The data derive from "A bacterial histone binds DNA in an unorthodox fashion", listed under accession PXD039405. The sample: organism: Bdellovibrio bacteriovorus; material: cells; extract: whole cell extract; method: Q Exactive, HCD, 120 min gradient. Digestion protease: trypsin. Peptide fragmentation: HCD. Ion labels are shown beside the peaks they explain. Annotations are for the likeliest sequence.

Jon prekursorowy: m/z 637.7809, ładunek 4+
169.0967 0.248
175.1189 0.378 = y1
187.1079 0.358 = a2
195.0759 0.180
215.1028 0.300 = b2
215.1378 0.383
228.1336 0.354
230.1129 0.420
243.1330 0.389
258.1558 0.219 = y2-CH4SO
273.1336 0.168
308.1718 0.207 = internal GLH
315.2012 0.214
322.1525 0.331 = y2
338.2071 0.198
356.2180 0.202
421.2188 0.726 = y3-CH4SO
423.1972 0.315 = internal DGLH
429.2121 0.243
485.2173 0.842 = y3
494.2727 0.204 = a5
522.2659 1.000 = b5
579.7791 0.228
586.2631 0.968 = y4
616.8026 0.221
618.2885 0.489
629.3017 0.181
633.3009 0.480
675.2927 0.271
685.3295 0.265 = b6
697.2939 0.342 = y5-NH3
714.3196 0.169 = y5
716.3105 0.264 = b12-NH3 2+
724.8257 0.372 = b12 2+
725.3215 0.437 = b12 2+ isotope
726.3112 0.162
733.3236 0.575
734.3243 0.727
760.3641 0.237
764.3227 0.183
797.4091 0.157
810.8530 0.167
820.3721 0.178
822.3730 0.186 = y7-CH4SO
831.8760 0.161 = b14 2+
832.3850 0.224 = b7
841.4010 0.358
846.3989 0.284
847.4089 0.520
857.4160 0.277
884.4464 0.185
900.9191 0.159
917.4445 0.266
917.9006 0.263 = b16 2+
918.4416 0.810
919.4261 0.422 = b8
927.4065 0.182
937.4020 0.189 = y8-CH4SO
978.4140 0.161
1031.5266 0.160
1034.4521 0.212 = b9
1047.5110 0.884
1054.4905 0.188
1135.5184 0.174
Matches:
1. VDGLHYFSDNK[Carbamidomethyl]DVDGDQTYM[Oxidation]R (prob. 70%)
Neutral mass: 2547.094 Da